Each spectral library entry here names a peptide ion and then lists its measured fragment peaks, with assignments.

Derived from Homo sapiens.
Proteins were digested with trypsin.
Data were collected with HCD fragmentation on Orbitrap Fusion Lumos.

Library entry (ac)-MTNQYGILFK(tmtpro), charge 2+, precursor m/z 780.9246
120.0807;3 Imm-F,
136.0756;3 Imm-Y,
143.1178;2,
146.0634;4 a1+,
172.0715;3,
174.0581;6 b1+,
178.4064;77,
178.4129;16,
188.1030;2 TN-CO internal,
198.0871;6 TN-H2O internal,
199.0711;2,
216.0976;21 TN internal,
226.0819;5,
230.1699;6,
232.1770;2,
233.1240;9,
233.1798;2,
243.1086;15 NQ internal,
257.0952;9 b2-H2O+,
264.1342;5 QY-CO internal,
275.1054;10 b2+,
292.1290;6 QY internal,
305.2141;7 tag ion,
309.1191;3,
324.1747;3,
326.1159;2,
326.1456;3 TNQ-H2O internal,
327.1297;27,
334.1762;2 YGI internal,
343.1426;4,
344.1562;33 TNQ internal,
349.1504;7 QYG internal,
352.6862;3,
371.1380;18 b3-H2O+,
372.1213;3 b3-NH3+,
381.1965;6,
388.1645;8,
388.2875;6,
389.1484;18 b3+,
406.1746;16 NQY internal,
409.7071;3,
417.2123;3,
428.1566;2,
429.1417;2,
438.2180;4,
439.1672;2,
445.1714;7,
446.1678;3,
450.3172;3,
451.3200;79 y1+,
462.1980;7,
463.1944;4 NQYG internal,
466.2285;2,
466.7276;3,
482.1700;11,
494.3148;2,
499.1967;16 b4-H2O+,
500.1806;10 b4-NH3+,
507.2197;2 TNQY internal,
512.1776;2,
517.2070;43 b4+,
529.2040;3,
530.1878;5,
542.2239;2,
547.2150;5,
548.3729;2,
564.2405;3,
597.3881;3,
598.3883;100 y2+,
600.2126;2,
617.2397;2,
618.2239;3,
635.2491;8,
647.3418;2,
662.2600;4 b5-H2O+,
663.2437;10 b5-NH3+,
669.9106;2,
680.2704;25 b5+,
693.4627;2 y3-H2O+,
702.2538;3,
703.2407;3,
704.3640;2,
710.4694;2,
711.4723;95 y3+,
720.2656;7 b6-NH3+,
726.9254;5,
737.2916;11 b6+,
772.3703;2,
786.3378;2,
824.5556;12 y4+,
863.5684;2,
881.5772;52 y5+,
886.4094;2,
932.4496;9,
943.4316;3,
1044.6400;23 y6+,
1045.5330;2,
1057.4779;2,
1114.4988;2,
1155.6741;2 y7-NH3+
P(correct): 0.99